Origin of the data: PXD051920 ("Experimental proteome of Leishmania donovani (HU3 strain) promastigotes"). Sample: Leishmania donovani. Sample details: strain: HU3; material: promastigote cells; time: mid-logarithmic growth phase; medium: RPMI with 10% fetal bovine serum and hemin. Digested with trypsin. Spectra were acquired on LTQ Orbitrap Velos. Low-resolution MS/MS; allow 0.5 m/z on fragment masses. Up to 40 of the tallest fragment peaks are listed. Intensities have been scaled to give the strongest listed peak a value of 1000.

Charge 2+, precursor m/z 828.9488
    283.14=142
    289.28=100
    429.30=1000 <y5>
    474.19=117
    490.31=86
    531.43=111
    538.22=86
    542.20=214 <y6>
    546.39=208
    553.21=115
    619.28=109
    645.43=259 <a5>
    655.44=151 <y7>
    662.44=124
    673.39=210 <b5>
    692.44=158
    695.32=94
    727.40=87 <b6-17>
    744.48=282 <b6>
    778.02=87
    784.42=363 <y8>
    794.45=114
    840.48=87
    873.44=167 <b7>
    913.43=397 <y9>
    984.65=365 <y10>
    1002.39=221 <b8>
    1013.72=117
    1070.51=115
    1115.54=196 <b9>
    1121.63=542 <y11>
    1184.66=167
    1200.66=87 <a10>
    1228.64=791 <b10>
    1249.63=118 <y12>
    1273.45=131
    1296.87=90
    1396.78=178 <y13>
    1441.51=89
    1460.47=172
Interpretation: FIFQHAEELLPGGAK
Confidence in the match: 99%
PTMs: none
Explained intensity: 68%
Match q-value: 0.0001